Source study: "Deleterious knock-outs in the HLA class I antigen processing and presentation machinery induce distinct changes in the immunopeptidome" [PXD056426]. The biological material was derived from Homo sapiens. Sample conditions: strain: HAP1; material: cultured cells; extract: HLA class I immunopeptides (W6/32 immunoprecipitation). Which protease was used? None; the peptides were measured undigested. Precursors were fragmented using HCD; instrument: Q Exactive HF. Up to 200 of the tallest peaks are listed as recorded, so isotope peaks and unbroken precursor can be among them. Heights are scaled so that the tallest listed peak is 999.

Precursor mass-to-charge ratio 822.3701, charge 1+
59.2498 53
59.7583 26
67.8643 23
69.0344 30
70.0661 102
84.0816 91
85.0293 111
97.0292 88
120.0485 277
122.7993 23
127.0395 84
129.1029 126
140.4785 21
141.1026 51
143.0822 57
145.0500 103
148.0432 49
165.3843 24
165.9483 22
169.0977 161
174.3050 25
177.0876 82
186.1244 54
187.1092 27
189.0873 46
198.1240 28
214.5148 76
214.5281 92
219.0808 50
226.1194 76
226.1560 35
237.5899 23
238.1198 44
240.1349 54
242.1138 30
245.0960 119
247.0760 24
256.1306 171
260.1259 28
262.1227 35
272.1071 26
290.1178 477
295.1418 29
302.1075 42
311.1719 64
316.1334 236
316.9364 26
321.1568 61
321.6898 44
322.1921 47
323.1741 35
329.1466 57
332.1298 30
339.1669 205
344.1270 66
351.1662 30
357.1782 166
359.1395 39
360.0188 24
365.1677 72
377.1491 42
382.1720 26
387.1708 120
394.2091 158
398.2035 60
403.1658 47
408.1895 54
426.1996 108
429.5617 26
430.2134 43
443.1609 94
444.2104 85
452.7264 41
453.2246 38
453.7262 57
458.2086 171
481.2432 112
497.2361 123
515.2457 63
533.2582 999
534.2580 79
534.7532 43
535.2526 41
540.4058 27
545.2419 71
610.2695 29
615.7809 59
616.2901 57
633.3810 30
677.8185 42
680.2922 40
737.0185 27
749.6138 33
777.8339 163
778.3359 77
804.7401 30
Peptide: AAM[+15.9949]PASTSA
Confidence in the match: firm, 99%
Competing matches: none found
Elemental formula: C32H55N9O14S
Precursor error: +4.7 ppm
Share of listed intensity explained: 46%
Bond coverage: 6 of 8
Neutral mass: 821.363 Da
Fragment ions: 70.0661 is imm. P, 143.0822 is b2, 177.0876 is y2, 226.1194 is b3-64, 238.1198 is int PAS-18, 256.1306 is int PAS, 260.1259 is y3-18, 262.1227 is a3, 290.1178 is b3, 316.1334 is int AM[+15.9949]P, 323.1741 is b4-64, 357.1782 is int PAST, 365.1677 is y4, 387.1708 is b4, 394.2091 is b5-64, 403.1658 is int M[+15.9949]PAS, 430.2134 is a5, 444.2104 is int PASTS, 458.2086 is b5, 481.2432 is b6-64, 515.2457 is y6-18, 533.2582 is y6, 534.2580 is y6 13C, 545.2419 is b6, 680.2922 is y7